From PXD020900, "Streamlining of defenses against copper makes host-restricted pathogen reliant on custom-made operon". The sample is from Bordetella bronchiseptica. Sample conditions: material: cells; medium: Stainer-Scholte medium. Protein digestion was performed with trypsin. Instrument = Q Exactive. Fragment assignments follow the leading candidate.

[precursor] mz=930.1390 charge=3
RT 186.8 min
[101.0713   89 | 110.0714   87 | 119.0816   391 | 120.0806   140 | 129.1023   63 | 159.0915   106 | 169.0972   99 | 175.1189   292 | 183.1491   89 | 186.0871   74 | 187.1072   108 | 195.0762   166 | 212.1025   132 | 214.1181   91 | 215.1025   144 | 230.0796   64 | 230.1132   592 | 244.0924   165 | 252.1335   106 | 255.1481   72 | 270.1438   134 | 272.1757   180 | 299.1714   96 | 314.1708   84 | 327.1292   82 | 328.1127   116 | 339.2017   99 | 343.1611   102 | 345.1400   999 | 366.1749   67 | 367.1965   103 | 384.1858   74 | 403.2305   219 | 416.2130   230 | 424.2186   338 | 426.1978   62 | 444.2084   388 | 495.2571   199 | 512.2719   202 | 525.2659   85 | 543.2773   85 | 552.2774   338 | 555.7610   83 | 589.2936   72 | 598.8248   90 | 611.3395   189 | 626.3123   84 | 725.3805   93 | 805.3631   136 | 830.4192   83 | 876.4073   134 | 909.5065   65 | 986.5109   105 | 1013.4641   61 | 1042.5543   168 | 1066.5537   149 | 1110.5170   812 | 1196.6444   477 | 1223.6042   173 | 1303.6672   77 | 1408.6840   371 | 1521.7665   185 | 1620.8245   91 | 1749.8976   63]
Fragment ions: 345.14 [b3], 1110.52 [y10], 230.11 [b2], 444.21 [b4], 1408.68 [y13], 175.12 [y1], 416.21 [a4], 403.23 [y3], 512.27 [int(PATLE)], 611.34 [int(PATLEV)], 1521.77 [y14], 1223.60 [y11], 244.09 [int(QD)], 1066.55 [y20²⁺], 215.10 [int(DV)], 805.36 [y7], 270.14 [int(PAT)], 876.41 [y8], 212.10 [b2-H2O], 328.11 [b3-NH3], 187.11 [int(DV-CO)], 252.13 [int(PAT-H2O)], 343.16 [int(QDV)], 169.10 [int(PA)], 339.20 [int(QLP)], 299.17 [int(LGQ)], 214.12 [int(VN)], 1620.82 [y15], 101.07 [imm Q], 110.07 [imm H], 525.27 [b5-H2O], 543.28 [b5], 314.17 [int(DVV)], 555.76 [y10²⁺], 327.13 [b3-H2O], 384.19 [int(NPAT)], 186.09 [int(GQ)], 589.29 [y5], 426.20 [b4-H2O], 1013.46 [y9]
Best hit: TQDVVNPATLEVLGQLPHASEADLDR
Posterior probability: 0.99
Runners-up: none in contention
PTMs: none; Elemental formula: C119H194N34O43; Error: -3.1 ppm; Bond coverage: 16 of 25; Source protein: Aldehyde dehydrogenase (NAD) family protein (L490_4892, A0ABR4RFT1); Residues: 21-46; Species: Bordetella bronchiseptica; Observed mass: 2787.395 Da; Residues the ladder does not order: T1-Q2, P7-E11, G14-Q15, S20-E21, A22-D23, L24-D25